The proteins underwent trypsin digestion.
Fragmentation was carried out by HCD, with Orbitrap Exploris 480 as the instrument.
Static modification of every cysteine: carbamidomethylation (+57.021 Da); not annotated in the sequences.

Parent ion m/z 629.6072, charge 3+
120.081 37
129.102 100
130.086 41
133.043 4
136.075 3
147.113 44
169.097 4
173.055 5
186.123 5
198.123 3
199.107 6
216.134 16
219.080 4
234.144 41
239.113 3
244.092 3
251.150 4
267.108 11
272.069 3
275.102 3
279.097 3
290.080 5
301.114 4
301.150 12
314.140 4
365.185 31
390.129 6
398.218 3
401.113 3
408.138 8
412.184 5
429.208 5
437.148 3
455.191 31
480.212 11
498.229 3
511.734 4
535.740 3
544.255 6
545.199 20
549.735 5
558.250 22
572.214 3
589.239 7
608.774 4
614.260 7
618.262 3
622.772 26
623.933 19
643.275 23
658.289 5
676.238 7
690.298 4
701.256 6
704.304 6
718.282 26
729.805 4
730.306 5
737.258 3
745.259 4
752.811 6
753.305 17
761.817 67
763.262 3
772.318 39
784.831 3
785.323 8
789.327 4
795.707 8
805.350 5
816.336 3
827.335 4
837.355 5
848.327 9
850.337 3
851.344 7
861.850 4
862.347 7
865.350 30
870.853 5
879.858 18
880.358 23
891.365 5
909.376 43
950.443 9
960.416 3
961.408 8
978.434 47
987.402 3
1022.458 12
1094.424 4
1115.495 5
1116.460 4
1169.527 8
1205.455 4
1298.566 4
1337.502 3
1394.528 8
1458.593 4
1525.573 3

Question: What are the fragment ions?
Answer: 147.113 y1, 234.144 y2, 365.185 y3, 480.212 y4, 643.275 y5, 772.318 y6, 909.376 y7, 455.191 y7++, 1022.458 y8, 511.734 y8++, 1169.527 y9, 1298.566 y10, 1458.593 y11, 729.805 y11++, 851.344 y13++, 879.858 y14++, 186.123 b2, 301.150 b3, 429.208 b4, 589.239 b5, 718.282 b6, 865.350 b7, 978.434 b8, 1115.495 b9, 558.250 b9++, 622.772 b10++, 704.304 b11++, 761.817 b12++, 827.335 b13++, 870.853 b14++, 129.102 y1-H2O, 130.086 y1-NH3, 216.134 y2-H2O, 891.365 y7-H2O, 784.831 y12-H2O++, 785.323 y12-NH3++, 169.097 b2-NH3, 412.184 b4-NH3, 572.214 b5-NH3, 701.256 b6-NH3, 848.327 b7-NH3, 960.416 b8-H2O, 961.408 b8-NH3, 549.735 b9-NH3++, 614.260 b10-NH3++, 752.811 b12-H2O++, 753.305 b12-NH3++, 861.850 b14-H2O++, 862.347 b14-NH3++, 837.355 a7, 950.443 a8, 623.933 parent-NH3+++, 173.055 internal GD, 219.080 internal MS, 239.113 internal HE-CO, 244.092 internal DQ, 251.150 internal LH, 267.108 internal HE, 272.069 internal CE-H2O, 279.097 internal YD, 290.080 internal CE, 301.114 internal GDQ, 390.129 internal EYD-H2O, 398.218 internal FLH, 408.138 internal EYD, 437.148 internal CEF, 545.199 internal HEYD, 120.081 immonium F, 133.043 immonium C(cam), 136.075 immonium Y, 730.306 y11++ M+1, 880.358 y14++ M+1

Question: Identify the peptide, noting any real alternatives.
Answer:
  KGDQCEFLHEYDMSK, very strong

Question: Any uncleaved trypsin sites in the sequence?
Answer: The chain stayed uncut after K1, which makes 1.

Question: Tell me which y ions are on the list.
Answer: y1, y2, y3, y4, y5, y6, y7, y8, y9, y10, y11, y13 and y14.